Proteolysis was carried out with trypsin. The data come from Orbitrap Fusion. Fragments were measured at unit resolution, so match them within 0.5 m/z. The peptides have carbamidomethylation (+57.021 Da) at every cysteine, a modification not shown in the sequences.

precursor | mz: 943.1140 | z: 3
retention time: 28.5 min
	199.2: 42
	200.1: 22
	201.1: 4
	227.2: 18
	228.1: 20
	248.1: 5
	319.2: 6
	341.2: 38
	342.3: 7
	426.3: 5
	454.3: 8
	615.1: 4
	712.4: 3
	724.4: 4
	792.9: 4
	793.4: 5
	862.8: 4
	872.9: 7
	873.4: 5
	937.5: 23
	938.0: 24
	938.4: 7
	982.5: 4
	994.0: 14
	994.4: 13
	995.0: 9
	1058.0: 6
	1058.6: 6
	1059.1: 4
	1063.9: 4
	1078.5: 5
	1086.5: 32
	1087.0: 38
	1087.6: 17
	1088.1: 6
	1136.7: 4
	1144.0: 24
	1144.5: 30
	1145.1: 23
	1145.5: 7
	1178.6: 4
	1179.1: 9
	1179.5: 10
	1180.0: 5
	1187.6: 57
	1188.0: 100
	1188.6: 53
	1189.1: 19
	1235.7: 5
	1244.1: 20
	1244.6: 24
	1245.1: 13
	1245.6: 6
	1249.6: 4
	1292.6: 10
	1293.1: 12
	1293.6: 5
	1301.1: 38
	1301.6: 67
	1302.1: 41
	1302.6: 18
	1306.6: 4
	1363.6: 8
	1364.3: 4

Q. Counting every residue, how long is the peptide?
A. Its length is 24 residues.

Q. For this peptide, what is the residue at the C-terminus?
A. K, that is, lysine.

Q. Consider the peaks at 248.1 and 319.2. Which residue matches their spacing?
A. It works out to 71.1, which fits alanine (A) (residue mass 71.0).

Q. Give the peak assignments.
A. 199.2 a2 | 227.2 b2 | 248.1 y2 | 319.2 y3 | 341.2 b3 | 426.3 a4 | 454.3 b4 | 724.4 y6 | 792.9 y13++ | 872.9 y14++ | 982.5 y8 | 994.0 y16++ | 1058.0 y17++ | 1086.5 y18++ | 1144.0 y19++ | 1178.6 y20-H2O++ | 1187.6 y20++ | 1244.1 y21++ | 1301.1 y22++

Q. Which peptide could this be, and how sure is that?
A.
* LINLSDGQIECYRGPEEEYNQATK [99%]

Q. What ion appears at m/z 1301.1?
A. The signal at m/z 1301.1 is annotated y22++: the last 22 residues (NLSDGQIECYRGPEEEYNQATK), charge 2+.

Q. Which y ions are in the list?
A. y2, y3, y6, y8, y13, y14, y16, y17, y18, y19, y20, y21 and y22.

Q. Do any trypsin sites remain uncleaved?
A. Missed sites: 1, after R13.

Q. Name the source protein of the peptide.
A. NADPH-dependent FMN reductase (Nmar_1737, A9A2V6), residues 36 to 59.